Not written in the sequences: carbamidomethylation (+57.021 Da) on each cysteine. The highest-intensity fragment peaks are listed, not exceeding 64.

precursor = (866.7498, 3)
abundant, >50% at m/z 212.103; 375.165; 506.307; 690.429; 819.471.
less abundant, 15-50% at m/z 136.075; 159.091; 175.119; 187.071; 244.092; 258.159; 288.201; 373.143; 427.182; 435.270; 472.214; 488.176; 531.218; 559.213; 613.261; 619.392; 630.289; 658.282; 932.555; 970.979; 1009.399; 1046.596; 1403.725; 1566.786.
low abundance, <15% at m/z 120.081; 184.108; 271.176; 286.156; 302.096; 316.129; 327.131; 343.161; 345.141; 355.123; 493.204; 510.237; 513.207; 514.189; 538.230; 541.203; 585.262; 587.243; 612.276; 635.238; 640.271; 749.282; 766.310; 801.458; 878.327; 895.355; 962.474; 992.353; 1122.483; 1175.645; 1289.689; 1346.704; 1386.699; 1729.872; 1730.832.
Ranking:
#1 ADGEWVPNYYGGNENLEAIAFLR (99%)
Mods: none; Chemical formula: C118H168N30O37; Theoretical neutral mass: 2597.2187 Da; Backbone bonds with an ion: 18 of 22; Measured neutral mass: 2597.228 Da
Fragment matches:
- 175.12: y(1)
- 288.20: y(2)
- 435.27: y(3)
- 506.31: y(4)
- 619.39: y(5)
- 690.43: y(6)
- 819.47: y(7)
- 932.56: y(8)
- 1046.60: y(9)
- 1175.65: y(10)
- 1289.69: y(11)
- 1346.70: y(12)
- 1403.73: y(13)
- 1566.79: y(14)
- 970.98: y(17)^2
- 187.07: b(2)
- 244.09: b(3)
- 559.21: b(5)
- 658.28: b(6)
- 271.18: y(2)-NH3
- 801.46: y(7)-H2O
- 1386.70: y(13)-NH3
- 355.12: b(4)-H2O
- 541.20: b(5)-H2O
- 640.27: b(6)-H2O
- 531.22: a(5)
- 630.29: a(6)
- 184.11: internal PN-CO
- 212.10: internal PN
- 258.16: internal WV-CO
- 286.16: internal WV
- 302.10: internal DGE
- 316.13: internal EW
- 327.13: internal YY
- 375.17: internal PNY
- 488.18: internal DGEW
- 538.23: internal PNYY
- 120.08: immonium F
- 136.08: immonium Y
- 159.09: immonium W

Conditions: Peptides were produced with trypsin as the protease. The fragmentation method was HCD, and the measurements were made on Q Exactive.